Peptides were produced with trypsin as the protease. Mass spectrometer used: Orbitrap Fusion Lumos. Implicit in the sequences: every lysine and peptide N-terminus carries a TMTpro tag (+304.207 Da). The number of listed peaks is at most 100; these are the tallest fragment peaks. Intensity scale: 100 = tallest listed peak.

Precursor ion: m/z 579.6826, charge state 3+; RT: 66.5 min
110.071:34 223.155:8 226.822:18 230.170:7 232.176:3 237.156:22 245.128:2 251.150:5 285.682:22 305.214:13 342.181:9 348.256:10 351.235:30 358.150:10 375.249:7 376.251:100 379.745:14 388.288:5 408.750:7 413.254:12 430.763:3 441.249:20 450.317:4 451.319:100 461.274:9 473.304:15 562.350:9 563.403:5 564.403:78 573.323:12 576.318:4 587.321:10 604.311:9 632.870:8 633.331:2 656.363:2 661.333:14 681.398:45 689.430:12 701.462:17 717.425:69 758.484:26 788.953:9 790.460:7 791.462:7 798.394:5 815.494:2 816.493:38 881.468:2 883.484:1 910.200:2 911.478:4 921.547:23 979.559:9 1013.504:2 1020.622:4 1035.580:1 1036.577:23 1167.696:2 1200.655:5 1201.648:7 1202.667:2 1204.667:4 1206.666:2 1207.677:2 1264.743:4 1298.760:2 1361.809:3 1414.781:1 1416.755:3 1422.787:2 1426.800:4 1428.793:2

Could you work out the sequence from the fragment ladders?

In neutral form, the 3+ precursor at m/z 579.6826 has a mass of 1736.026 Da.

Series: y; read from: C-terminus; start: water plus a proton (19.018):
y1 451.319: +432.301 = K(+304.21)
y2 564.403: +113.084 = L/I
y3 701.462: +137.059 = H
y4 758.484: +57.022 = G
y5 921.547: +163.063 = Y
y6 1020.622: +99.075 = V
y8 1264.743: +244.121 = perhaps F + P, or L/I + M (order unknown)
Last y ion to MH+: 472.29 = perhaps A + P, after taking off the terminal +304.21 (order unknown)

b series, N-terminal end first, starting from the mass of a proton (1.007):
b1 376.251: +375.244 = A with the terminal +304.21
b2 473.304: +97.053 = P
b4 717.425: +244.121 = perhaps F + P, or L/I + M (order unknown)
b5 816.493: +99.068 = V
b6 979.559: +163.066 = Y
b7 1036.577: +57.018 = G
Going from the last b ion to the whole peptide (MH+ minus water): 682.45 = a gap (residues unknown)

That gives AP<gap 244.121>VYGHLK; these steps do not settle the rest. Mass does not tell L from I, so L stands for either.

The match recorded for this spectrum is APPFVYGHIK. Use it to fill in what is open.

244.121: PF, 244.121 by calculation
Calculated mass 1736.027 Da; observed 1736.026 Da.

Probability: 99%
Peak annotations:
110.071 imm H
223.155 HI-CO internal
245.128 PF internal
251.150 HI internal
305.214 whole tag
342.181 PPF internal
348.256 a1
351.235 y3^2+
358.150 YGH internal
376.251 b1
379.745 y4^2+
441.249 PPFV internal
451.319 y1
461.274 y5^2+
473.304 b2
564.403 y2
587.321 b8^2+
604.311 PPFVY internal
632.870 y8^2+
661.333 PPFVYG internal
681.398 y9^2+
689.430 a4
701.462 y3
717.425 b4
758.484 y4
816.493 b5
921.547 y5
979.559 b6
1020.622 y6
1036.577 b7
1264.743 y8